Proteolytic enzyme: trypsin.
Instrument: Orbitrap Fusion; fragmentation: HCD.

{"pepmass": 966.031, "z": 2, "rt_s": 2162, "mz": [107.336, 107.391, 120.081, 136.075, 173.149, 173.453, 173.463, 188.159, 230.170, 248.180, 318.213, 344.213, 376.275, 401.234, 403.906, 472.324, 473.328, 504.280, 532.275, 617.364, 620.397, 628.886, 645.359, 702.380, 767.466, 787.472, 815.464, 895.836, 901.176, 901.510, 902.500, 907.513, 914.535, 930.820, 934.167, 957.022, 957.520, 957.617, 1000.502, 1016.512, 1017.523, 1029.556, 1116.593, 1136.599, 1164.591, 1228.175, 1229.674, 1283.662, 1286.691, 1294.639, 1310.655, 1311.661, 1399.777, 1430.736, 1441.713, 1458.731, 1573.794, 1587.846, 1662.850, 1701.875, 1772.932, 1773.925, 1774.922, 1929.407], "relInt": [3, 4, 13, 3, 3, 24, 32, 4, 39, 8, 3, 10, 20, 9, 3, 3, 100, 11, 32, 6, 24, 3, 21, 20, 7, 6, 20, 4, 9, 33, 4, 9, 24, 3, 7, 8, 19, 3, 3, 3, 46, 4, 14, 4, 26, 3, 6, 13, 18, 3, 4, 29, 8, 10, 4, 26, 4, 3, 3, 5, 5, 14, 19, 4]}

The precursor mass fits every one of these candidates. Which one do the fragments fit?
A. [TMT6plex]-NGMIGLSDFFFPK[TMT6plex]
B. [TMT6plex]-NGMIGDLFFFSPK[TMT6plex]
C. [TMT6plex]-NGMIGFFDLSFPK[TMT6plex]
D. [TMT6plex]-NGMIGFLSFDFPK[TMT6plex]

A; [TMT6plex]-NGMIGLSDFFFPK[TMT6plex].

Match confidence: 99%
Peak annotations:
y1 +K[TMT6plex]	376.275
y2 +P	473.328
y3 +F	620.397
y4 +F	767.466
y5 +F	914.535
y6 +D	1029.556
y7 +S	1116.593
y8 +L	1229.674
y9 +G	1286.691
y10 +I	1399.777
y12 +GM	1587.846
b1 +[TMT6plex]-N	344.213
b2 +G	401.234
b3 +M	532.275
b4 +I	645.359
b5 +G	702.380
b6 +L	815.464
b7 +S	902.500
b8 +D	1017.523
b9 +F	1164.591
b10 +F	1311.661
b11 +F	1458.731
b8-NH3	1000.502
b10-NH3	1294.639
b11-NH3	1441.713
a3	504.280
a4	617.364
a6	787.472
a9	1136.599
a10	1283.662
a11	1430.736
precursor-H2O++	957.022
precursor-NH3++	957.520
immonium F	120.081
tag ion	230.170